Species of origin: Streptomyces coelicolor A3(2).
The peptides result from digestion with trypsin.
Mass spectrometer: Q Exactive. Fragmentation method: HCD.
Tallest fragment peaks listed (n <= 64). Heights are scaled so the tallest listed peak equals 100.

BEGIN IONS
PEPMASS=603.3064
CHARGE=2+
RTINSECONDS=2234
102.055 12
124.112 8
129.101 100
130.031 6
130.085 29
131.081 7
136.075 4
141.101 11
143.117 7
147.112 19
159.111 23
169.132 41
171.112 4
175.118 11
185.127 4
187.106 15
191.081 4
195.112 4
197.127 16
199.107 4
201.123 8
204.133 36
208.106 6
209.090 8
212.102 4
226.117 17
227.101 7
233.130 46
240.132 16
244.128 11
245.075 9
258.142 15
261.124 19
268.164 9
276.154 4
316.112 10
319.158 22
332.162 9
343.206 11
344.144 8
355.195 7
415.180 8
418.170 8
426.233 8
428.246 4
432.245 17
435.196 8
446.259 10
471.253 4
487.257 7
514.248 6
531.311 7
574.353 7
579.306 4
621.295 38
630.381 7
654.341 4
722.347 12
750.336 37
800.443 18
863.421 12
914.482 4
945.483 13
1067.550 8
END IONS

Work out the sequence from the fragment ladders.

The neutral mass is 1204.598 Da for the 2+ precursor at m/z 603.3064.

We read the y series from the C-terminus, starting from water plus a proton (19.018):
y1 147.112: +128.094 = K
y2 204.133: +57.021 = G
y3 319.158: +115.025 = D
y4 432.245: +113.087 = L/I
y5 531.311: +99.066 = V
y6 630.381: +99.070 = V
y(n) 945.483: +315.102 = a mass that would fit E + W
The whole peptide (MH+) lies 260.12 above the last y ion, matching a mass that would fit L/I + M(+15.99), or P + Y

Reading the b ions from the N-terminus, with a proton (1.007) as the start:
b2 261.124: +260.117 = a mass that would fit L/I + M(+15.99), or P + Y
b3 332.162: +71.038 = A

From b 332.162, y 630.381 and the neutral mass: 244.07 = a mass that would fit D + E, or M(+15.99) + P

The steps fix <gap 260.117>A<gap 244.07>VVLDGK, where a mass stands for residues that they leave open. L stands for leucine or isoleucine, which have the same mass.

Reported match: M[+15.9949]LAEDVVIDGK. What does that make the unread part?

M[+15.9949]L weighs 260.119, for the gap of 260.117.
ED weighs 244.070, for the gap of 244.07.
The whole peptide comes to 1204.601 Da, against 1204.598 measured.

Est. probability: 0.99
Peak assignments: 102.055 imm(E), 129.101 y1-H2O, 130.085 y1-NH3, 147.112 y1, 187.106 y2-NH3, 197.127 b2-CH4SO, 204.133 y2, 233.130 a2, 261.124 b2, 268.164 b3-CH4SO, 316.112 int. AED, 319.158 y3, 332.162 b3, 344.144 int. EDV, 415.180 int. AEDV, 432.245 y4, 531.311 y5, 630.381 y6, 945.483 y9